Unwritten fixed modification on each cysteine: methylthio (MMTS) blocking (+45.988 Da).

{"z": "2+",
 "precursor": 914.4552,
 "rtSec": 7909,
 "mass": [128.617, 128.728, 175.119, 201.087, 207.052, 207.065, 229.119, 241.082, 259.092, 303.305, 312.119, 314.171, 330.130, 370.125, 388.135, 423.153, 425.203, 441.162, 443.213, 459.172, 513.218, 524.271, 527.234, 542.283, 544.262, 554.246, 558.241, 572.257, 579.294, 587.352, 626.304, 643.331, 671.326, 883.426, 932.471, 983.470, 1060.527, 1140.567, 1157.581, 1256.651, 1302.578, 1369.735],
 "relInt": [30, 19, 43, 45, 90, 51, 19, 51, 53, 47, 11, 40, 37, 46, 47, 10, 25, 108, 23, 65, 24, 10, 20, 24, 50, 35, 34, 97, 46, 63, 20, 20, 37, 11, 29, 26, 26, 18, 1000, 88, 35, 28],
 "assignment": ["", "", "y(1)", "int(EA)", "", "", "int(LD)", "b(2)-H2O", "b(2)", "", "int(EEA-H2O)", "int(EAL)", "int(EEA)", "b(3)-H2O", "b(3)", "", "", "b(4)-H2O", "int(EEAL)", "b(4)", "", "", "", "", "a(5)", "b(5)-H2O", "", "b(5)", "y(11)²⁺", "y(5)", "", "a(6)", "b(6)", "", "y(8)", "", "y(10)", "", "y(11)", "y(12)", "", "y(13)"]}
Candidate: EEEALVPGATEDALLDR
Match probability: 0.99
PTMs: none; Calculated mass: 1826.8898 Da; Precursor error: +3.3 ppm; Protein: Unconventional myosin-XVIIIa (Myo18a, Q9JMH9); Protein positions: 880-896

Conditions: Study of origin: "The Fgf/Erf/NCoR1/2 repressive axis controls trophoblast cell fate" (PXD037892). The material is from Mus musculus. Conditions of this sample: strain: TSGFP trophoblast stem cell line; material: trophoblast stem cells; genotype: Tbl1x-3xFlag overexpression; treatment: PD0325901; dose: 3 µM; extract: anti-FLAG co-immunoprecipitation of nuclear extract, on-bead digest; method: Q Exactive HF. The peptides come from proteins digested with trypsin. Fragmentation mode: HCD.